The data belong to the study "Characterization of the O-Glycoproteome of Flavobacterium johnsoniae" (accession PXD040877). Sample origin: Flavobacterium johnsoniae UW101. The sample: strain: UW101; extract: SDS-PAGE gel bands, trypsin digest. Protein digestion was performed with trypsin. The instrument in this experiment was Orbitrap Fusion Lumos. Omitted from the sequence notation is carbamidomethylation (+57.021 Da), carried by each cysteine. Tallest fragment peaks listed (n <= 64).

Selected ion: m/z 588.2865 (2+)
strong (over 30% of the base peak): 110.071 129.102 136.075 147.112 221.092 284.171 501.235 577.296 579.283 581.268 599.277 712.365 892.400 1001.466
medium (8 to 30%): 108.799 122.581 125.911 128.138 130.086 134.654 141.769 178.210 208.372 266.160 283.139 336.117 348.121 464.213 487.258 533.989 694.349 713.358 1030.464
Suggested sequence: YGDKLAEDHK (99%)
Modifications: none | Molecular formula: C51H78N14O18 | Theoretical neutral mass: 1174.5619 Da | Cleavages seen: 6 of 9 | Organism: Flavobacterium johnsoniae | Measured neutral mass: 1174.558 Da
Ion assignments:
| m/z | ion |
|---|---|
| 284.171 | y2 |
| 129.102 | y1-H2O |
| 136.075 | imm Y |
| 599.277 | y5 |
| 892.400 | b8 |
| 110.071 | imm H |
| 579.283 | precursor-H2O(2+) |
| 577.296 | b5 |
| 147.112 | y1 |
| 712.365 | y6 |
| 581.268 | y5-H2O |
| 221.092 | b2 |
| 694.349 | y6-H2O |
| 336.117 | b3 |
| 464.213 | b4 |
| 266.160 | y2-H2O |
| 130.086 | y1-NH3 |